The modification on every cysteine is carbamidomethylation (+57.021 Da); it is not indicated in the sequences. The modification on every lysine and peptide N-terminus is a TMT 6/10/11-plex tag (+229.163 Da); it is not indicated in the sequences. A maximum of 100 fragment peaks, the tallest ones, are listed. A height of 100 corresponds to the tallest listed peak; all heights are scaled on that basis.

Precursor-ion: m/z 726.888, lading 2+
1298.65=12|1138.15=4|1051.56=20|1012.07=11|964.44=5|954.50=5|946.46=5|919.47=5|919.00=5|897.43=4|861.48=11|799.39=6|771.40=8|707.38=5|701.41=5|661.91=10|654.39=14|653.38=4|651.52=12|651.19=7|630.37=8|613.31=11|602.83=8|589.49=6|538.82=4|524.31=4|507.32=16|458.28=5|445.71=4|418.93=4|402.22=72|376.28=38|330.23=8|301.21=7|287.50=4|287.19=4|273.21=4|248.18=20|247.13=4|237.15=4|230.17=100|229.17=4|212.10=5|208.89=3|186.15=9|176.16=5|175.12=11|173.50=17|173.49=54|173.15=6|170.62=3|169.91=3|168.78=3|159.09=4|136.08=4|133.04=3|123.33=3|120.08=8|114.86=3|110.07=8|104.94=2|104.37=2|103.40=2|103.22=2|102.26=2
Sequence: GDPNWFMK (99%)
PTMs: only the fixed ones | Chemical formula: C62[13C]8H103N13[15N]2O16S | Bonds covered: 7 of 7 | Order taken from the database: none
Peak identities: y1 at 376.28, y2 at 507.32, y3 at 654.39, y5 at 954.50, y6 at 1051.56, b1 at 287.19, b2 at 402.22, b4 at 613.31, b5 at 799.39, b6 at 946.46, a5 at 771.40, Imm-F at 120.08, Imm-W at 159.09, intact tag at 230.17

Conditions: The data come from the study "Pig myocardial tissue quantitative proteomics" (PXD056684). Derived from Sus scrofa domesticus. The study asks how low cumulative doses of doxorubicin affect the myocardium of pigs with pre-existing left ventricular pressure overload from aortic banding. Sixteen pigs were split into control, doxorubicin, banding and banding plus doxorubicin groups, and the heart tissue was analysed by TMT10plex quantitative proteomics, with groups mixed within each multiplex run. Recorded for this sample: strain: Large White; material: myocardial tissue. Protein digestion was performed with trypsin. The fragmentation method was HCD, and the measurements were made on Orbitrap Fusion.